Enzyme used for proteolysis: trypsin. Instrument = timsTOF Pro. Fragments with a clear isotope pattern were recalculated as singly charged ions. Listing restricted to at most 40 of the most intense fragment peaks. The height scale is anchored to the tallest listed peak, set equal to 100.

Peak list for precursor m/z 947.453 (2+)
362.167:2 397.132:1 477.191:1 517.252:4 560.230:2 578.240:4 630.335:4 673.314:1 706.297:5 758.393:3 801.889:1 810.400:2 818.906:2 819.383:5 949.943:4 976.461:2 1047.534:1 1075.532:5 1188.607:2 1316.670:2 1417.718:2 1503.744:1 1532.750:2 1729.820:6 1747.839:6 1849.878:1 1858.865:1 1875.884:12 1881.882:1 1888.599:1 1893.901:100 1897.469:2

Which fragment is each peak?
ion	m/z
y3+	362.17
y4+	477.19
y5+	578.24
y6+	706.30
y7+	819.38
b4+	517.25
b5+	630.34
b6+	758.39
b7+	976.46
b8+	1075.53
b9+	1188.61
b10+	1316.67
b11+	1417.72
b12+	1532.75
b13++	810.40
b14+	1747.84
y5-H2O+	560.23
b13-NH3++	801.89
b14-H2O+	1729.82
a8+	1047.53
parent+	1893.90

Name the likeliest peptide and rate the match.
HHEILQW[+31.9898]VLQTDSQQ
Chance of being right: 90%
Competing matches: none

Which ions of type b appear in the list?
b4, b5, b6, b7, b8, b9, b10, b11, b12, b13 and b14.